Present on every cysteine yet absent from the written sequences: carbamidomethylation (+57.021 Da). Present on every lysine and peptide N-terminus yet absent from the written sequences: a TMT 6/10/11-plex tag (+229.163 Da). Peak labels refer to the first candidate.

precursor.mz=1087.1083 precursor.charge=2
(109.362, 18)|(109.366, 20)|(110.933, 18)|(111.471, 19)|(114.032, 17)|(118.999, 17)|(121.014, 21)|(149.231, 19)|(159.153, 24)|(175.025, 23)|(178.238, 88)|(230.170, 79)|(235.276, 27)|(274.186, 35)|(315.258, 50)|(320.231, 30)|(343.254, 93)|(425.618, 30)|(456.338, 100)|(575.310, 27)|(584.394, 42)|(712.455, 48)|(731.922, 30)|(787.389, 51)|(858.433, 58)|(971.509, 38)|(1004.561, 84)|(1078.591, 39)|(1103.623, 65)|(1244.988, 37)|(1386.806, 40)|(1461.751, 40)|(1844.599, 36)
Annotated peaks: y2 +VR 274.19 | y7 787.39 | y8 +A 858.43 | y9 +L 971.51 | y13 1461.75 | b1 +L 343.25 | b2 +I 456.34 | b3 +Q 584.39 | b4 +Q 712.46 | b6 +YE 1004.56 | b7 +V 1103.62 | b10 +VLA 1386.81 | a1 315.26 | p-NH3(2+) 1078.59 | tag ion 230.17
ID: LIQQYEVVLAPETGEVR
Confidence: near certain
Other possibilities: none
Formula: C95[13C]4H162N23[15N]O30
Error: +1.3 ppm
Share of listed intensity explained: 63%
Backbone bonds with an ion: 10 of 16
Protein match: Cytochrome P450 family 27 subfamily A member 1 (CYP27A1, A0ABI7YXW6)
Protein positions: 497-513
Taxon: Felis catus

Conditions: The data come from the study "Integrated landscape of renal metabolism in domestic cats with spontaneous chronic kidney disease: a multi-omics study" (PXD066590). Derived from Felis catus. Experimental condition: material: kidney cortex. Peptides were generated by digestion with trypsin. Recorded on Orbitrap Fusion Lumos.